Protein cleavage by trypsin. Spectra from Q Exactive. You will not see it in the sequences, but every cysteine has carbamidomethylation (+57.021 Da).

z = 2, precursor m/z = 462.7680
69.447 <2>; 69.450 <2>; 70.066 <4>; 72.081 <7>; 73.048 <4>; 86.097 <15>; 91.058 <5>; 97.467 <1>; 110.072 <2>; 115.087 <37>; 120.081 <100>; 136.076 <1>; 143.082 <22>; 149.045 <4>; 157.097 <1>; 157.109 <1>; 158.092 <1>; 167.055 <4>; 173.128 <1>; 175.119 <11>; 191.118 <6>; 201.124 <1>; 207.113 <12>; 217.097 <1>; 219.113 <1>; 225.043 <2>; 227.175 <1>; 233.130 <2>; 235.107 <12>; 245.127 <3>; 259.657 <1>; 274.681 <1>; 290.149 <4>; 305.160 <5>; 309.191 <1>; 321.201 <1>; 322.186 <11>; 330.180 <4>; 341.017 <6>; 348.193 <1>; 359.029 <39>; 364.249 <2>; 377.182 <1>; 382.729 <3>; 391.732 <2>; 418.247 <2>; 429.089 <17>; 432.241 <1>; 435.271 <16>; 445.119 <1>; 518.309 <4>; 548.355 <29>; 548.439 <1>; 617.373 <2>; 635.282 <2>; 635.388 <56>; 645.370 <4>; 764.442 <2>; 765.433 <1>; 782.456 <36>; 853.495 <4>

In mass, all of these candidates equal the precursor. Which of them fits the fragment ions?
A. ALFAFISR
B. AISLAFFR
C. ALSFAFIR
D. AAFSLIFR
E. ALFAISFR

Best fit: D

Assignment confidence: high
Marked peaks:
120.081 immonium F
635.388 y5
115.087 a2
782.456 y6
548.355 y4
143.082 b2
435.271 y3
86.097 immonium L/I
235.107 int. FS
207.113 int. FS-CO
322.186 y2
175.119 y1
191.118 int. AF-CO
305.160 y2-NH3
853.495 y7
330.180 int. FSL-H2O
290.149 b3
382.729 y6-H2O²⁺
391.732 y6²⁺
617.373 y5-H2O
418.247 y3-NH3
764.442 y6-H2O
217.097 int. FS-H2O
173.128 int. SL-CO
348.193 int. FSL
377.182 b4
274.681 y4²⁺
157.109 y1-H2O
219.113 int. AF
201.124 int. SL
227.175 int. LI
309.191 y5-H2O²⁺
765.433 y6-NH3
158.092 y1-NH3